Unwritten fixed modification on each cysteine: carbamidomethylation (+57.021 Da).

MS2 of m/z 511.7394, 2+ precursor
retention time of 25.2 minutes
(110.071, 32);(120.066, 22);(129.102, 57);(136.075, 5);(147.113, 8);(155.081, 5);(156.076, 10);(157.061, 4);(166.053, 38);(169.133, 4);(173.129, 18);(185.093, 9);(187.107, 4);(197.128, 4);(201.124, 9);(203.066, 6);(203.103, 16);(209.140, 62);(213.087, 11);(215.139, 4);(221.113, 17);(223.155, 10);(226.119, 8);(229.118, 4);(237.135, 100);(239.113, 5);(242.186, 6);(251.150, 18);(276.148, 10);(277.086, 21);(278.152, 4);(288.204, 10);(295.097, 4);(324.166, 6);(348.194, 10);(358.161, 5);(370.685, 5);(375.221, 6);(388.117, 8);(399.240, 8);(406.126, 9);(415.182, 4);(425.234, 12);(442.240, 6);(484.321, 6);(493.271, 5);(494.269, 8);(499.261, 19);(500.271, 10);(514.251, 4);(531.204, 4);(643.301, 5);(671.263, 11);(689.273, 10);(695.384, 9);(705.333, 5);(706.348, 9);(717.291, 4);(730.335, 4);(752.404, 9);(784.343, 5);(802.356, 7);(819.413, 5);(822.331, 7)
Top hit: LKEEVEEM[Oxidation]
Confidence: fair, 65%
Neutral mass: 1021.464 Da
Ions assigned: 166.053 -> y1; 242.186 -> b2; 277.086 -> y2-H2O; 295.097 -> y2; 406.126 -> y3-H2O; 500.271 -> b4; 717.291 -> y6-CH4SO

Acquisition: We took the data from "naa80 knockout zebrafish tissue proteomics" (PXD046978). The sample under study is from Danio rerio. Sample conditions: material: gut; genotype: wild type. The digest was prepared with trypsin. How were the spectra acquired? On Orbitrap Exploris 480, using HCD.